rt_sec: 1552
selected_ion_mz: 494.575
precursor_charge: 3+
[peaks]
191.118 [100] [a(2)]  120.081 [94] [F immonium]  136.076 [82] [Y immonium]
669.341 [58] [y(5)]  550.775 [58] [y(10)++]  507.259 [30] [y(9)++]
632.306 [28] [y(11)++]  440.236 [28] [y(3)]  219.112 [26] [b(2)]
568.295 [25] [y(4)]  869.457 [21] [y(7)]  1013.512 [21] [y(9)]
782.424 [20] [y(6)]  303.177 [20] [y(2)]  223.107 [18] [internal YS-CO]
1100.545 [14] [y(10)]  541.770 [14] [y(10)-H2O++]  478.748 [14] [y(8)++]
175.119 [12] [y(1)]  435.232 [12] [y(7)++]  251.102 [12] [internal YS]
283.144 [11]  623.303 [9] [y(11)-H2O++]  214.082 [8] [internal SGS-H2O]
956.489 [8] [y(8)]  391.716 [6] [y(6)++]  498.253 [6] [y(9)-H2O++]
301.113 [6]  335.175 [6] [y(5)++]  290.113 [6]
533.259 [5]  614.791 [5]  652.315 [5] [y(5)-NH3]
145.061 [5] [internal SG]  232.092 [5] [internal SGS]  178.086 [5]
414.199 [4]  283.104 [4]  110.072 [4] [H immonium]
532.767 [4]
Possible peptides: {"AFYSGSSLTQHQR": "99%"}
Modifications: none
Monoisotopic mass: 1480.7059 Da
Matched intensity: 94%
Backbone bonds with an ion: 11 of 12
Precursor neutral mass: 1480.703 Da
Order not fixed by the main ion series: A1-F2

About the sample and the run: Conditions of this sample: run type: standard. Fragmentation by HCD. Source: synthetic peptides.